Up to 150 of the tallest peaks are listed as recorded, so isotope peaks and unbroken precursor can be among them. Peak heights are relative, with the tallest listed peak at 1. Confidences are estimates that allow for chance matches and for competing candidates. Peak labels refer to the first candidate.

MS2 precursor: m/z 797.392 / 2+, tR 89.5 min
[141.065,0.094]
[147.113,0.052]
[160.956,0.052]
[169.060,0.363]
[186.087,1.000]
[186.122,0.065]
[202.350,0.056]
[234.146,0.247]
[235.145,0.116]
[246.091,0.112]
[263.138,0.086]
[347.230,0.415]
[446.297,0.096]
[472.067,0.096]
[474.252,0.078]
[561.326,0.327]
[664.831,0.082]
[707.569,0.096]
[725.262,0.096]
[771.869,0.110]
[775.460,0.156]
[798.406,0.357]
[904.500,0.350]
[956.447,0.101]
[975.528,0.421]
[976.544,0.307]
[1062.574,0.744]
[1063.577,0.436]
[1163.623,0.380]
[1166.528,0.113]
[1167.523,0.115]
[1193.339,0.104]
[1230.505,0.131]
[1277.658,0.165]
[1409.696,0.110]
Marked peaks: {"147.11": "y1", "234.15": "y2", "347.23": "y3", "446.30": "y4", "561.33": "y5", "775.46": "y7", "904.50": "y8", "975.53": "y9", "1062.57": "y10", "1163.62": "y11", "1277.66": "y12", "186.09": "b2", "169.06": "b2-NH3", "246.09": "int. MN", "1063.58": "y10 iso1"}
Top hit: GQMNTSAETIDVLSK [99%]
Mods: none
Chemical formula: C65H112N18O26S
Calculated monoisotopic mass: 1592.7716 Da
Backbone bonds with an ion: 12 of 14
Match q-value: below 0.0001

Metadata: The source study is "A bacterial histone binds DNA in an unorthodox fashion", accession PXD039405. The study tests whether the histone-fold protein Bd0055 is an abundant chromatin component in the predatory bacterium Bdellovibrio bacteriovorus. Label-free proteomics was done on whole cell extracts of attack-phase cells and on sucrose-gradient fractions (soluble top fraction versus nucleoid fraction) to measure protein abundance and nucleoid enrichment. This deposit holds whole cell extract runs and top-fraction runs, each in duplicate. Recorded for this sample: organism: Bdellovibrio bacteriovorus; material: cells; extract: whole cell extract; method: Q Exactive, HCD, 120 min gradient. The proteins underwent trypsin digestion. Ion dissociation was performed by HCD.